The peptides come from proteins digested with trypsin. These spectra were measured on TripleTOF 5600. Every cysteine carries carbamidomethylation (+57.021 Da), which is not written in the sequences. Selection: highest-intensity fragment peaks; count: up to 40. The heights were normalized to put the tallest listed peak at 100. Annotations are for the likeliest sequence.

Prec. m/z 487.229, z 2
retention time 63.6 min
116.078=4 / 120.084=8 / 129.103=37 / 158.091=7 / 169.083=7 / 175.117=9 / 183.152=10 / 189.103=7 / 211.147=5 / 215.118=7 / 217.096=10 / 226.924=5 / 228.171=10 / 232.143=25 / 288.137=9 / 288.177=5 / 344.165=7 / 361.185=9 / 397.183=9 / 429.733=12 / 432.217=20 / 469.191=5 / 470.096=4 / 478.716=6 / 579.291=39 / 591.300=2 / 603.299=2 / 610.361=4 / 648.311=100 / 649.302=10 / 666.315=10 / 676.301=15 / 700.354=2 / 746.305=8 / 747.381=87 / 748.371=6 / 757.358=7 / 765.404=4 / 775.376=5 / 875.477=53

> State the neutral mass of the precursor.
Using (m/z − 1.00728) × 2, the mass is 972.443 Da.

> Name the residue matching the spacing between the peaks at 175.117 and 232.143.
The two peaks differ by 57.026; this matches glycine (G), residue mass 57.021.

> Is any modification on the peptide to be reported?
Yes. Present: phosphorylation on S3.

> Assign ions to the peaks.
175.117 -> y1; 232.143 -> y2; 361.185 -> y3; 432.217 -> y4; 579.291 -> y5; 228.171 -> b2; 158.091 -> y1-NH3; 648.311 -> y6-H3PO4; 747.381 -> y7-H3PO4; 211.147 -> b2-NH3; 478.716 -> p-NH3(2+)

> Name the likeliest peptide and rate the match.
1. KVS[+79.9663]FAEGR: 0.99

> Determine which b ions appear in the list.
b2.

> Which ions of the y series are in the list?
y1, y2, y3, y4 and y5.

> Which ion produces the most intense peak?
Ion y6-H3PO4 is the peak at m/z 648.311: the last 6 residues (SFAEGR), charge 1+ after loss of phosphoric acid.